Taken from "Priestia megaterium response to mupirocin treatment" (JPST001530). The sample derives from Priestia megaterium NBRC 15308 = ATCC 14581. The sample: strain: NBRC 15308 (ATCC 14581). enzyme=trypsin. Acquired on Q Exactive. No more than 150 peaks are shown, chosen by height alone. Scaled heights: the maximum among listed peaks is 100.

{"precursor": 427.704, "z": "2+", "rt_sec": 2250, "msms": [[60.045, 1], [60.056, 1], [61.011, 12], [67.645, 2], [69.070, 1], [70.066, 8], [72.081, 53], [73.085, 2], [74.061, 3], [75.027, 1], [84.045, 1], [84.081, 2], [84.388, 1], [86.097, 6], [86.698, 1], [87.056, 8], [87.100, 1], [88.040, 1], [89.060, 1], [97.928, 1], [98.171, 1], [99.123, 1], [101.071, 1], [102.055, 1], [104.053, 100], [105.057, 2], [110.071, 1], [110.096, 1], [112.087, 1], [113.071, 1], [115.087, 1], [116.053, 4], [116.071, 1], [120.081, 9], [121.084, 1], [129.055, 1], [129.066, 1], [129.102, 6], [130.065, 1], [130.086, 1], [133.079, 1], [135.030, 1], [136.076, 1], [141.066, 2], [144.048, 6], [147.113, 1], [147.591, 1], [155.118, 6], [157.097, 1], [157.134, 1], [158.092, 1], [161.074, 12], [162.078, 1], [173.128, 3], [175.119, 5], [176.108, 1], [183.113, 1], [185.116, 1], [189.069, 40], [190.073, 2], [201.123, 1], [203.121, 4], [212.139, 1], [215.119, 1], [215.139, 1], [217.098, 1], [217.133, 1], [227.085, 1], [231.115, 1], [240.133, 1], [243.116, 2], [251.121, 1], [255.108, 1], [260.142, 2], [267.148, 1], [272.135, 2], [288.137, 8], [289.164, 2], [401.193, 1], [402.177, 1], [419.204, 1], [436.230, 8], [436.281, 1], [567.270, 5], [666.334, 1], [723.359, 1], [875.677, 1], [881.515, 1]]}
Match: MGVMFNR (prob. 0.99)
Modified residues: none
Calculated mass: 853.3939 Da
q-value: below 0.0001
Organism: Priestia megaterium
Precursor neutral mass: 853.393 Da
Marked peaks: imm V at 72.081, imm V iso1 at 73.085, imm N at 87.056, imm M at 104.053, imm M iso1 at 105.057, imm R-NH3 at 112.087, imm F at 120.081, imm F iso1 at 121.084, internal-GV-CO at 129.102, internal-GV at 157.097, y1-NH3 at 158.092, a2 at 161.074, a2 iso1 at 162.078, y1 at 175.119, b2 at 189.069, b2 iso1 at 190.073, internal-VM-CO at 203.121, internal-VM at 231.115, a3 at 260.142, y2-NH3 at 272.135, b3 at 288.137, y2 at 289.164, y3-NH3 at 419.204, y3 at 436.230, y4 at 567.270, y5 at 666.334, y6 at 723.359